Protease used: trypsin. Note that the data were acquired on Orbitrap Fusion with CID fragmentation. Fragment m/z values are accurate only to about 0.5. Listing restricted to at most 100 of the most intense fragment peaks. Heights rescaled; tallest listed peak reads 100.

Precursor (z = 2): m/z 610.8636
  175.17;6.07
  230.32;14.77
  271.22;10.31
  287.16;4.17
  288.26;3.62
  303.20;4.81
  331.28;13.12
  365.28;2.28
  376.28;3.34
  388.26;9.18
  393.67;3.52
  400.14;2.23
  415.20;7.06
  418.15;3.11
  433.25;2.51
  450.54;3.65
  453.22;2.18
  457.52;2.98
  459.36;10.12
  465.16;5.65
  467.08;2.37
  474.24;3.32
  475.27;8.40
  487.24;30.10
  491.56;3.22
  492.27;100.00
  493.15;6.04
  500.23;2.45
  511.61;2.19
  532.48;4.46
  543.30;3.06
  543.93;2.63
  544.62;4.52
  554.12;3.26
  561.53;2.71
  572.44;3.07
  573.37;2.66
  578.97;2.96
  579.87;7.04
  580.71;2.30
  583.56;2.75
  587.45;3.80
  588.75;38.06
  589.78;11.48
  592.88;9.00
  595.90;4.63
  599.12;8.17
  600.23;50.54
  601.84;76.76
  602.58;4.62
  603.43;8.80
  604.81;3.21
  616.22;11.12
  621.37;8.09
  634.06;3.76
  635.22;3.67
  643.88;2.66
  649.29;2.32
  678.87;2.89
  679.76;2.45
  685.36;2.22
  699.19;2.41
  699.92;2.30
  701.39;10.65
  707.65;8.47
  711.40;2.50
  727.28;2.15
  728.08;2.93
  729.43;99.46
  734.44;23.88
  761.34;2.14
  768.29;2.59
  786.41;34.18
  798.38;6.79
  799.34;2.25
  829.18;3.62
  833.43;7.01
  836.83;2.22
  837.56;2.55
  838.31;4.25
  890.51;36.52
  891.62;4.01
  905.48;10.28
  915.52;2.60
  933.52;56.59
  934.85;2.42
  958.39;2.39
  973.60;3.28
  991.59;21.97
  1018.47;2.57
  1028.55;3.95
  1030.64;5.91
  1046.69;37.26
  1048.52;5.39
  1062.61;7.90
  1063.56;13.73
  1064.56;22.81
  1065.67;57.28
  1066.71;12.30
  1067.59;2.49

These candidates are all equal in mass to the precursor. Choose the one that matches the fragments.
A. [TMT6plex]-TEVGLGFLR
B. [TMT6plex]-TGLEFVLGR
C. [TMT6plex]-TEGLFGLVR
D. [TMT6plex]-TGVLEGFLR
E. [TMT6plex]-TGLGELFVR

Candidate D. Counting the matched b and y ions gives 12 for A, 6 for B, 5 for C, 15 for D and 6 for E.

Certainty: secure, 99%
Assignments: 175.17 is y1+ | 492.27 is y4+ | 621.37 is y5+ | 734.44 is y6+ | 833.43 is y7+ | 890.51 is y8+ | 331.28 is b1+ | 388.26 is b2+ | 487.24 is b3+ | 729.43 is b5+ | 786.41 is b6+ | 933.52 is b7+ | 1046.69 is b8+ | 271.22 is y2-NH3+ | 475.27 is y4-NH3+ | 711.40 is b5-H2O+ | 915.52 is b7-H2O+ | 1028.55 is b8-H2O+ | 303.20 is a1+ | 459.36 is a3+ | 572.44 is a4+ | 601.84 is precursor-H2O++ | 493.15 is y4+ iso1 | 891.62 is y8+ iso1